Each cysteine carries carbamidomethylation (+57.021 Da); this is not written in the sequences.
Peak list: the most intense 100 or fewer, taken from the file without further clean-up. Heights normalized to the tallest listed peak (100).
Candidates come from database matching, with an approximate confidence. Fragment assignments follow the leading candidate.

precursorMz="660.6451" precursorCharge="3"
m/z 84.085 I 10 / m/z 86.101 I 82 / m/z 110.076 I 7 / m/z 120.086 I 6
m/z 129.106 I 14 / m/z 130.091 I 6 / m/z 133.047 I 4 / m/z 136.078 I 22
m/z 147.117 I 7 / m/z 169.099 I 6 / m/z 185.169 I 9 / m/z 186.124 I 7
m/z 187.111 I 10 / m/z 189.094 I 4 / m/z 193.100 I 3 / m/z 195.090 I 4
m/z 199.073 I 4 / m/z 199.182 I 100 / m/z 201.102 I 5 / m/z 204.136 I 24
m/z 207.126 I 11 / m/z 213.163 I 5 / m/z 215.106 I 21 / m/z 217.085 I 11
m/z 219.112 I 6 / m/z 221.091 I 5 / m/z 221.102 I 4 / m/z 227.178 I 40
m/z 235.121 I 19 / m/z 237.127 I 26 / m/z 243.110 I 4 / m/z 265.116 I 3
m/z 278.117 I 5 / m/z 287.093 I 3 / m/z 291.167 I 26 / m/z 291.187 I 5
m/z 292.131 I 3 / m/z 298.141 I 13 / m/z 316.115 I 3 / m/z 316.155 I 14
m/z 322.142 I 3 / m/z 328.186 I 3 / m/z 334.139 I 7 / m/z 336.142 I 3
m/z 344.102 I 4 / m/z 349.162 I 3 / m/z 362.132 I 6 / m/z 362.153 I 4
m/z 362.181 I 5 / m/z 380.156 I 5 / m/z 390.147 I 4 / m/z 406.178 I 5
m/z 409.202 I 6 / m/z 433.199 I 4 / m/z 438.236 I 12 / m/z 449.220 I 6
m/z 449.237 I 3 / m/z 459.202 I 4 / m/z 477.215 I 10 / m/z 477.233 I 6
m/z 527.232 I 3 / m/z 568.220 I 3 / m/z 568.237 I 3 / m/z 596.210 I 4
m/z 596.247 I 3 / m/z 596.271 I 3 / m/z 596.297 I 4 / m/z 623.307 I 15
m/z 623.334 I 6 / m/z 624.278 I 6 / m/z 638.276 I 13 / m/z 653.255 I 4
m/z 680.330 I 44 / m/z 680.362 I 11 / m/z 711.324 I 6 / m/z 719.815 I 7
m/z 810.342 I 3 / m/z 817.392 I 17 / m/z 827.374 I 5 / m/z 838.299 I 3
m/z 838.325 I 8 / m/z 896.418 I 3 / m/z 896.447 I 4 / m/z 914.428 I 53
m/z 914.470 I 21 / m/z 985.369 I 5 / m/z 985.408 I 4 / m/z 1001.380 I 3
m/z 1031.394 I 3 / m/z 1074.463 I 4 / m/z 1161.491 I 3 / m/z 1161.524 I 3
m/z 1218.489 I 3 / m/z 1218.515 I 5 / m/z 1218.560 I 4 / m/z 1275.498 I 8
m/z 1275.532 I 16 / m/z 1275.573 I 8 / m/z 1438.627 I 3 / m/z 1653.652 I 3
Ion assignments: 136.08 = Y immonium, 186.12 = y2-H2O, 187.11 = y2-NH3, 199.18 = a2, 204.14 = y2, 227.18 = b2, 243.11 = internal GGGA, 278.12 = internal YGG, 291.17 = y3, 292.13 = internal FSG, 322.14 = internal TYG, 328.19 = internal IVD, 349.16 = internal PHGG, 409.20 = y9(2+), 438.24 = y4, 449.22 = y10-NH3(2+), 623.31 = y7, 638.28 = y14(2+), 680.33 = y8, 719.82 = y15(2+), 817.39 = y9, 896.45 = y10-H2O, 1074.46 = y11, 1161.52 = y12, 1218.52 = y13, 1275.57 = y14, 1438.63 = y15
Peptide call: IIVDTYGGSCPHGGGAFSGK - 0.99
Mods: only the fixed ones
Formula: C86H130N24O28S
Theoretical neutral mass: 1978.9207 Da
Precursor error: -3.7 ppm
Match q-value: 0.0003
From protein: S-adenosylmethionine synthase (metK, P56460)
Organism: Helicobacter pylori
Neutral mass: 1978.913 Da

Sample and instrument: Recorded for this sample: organism: Helicobacter pylori. Proteolysis was carried out with trypsin.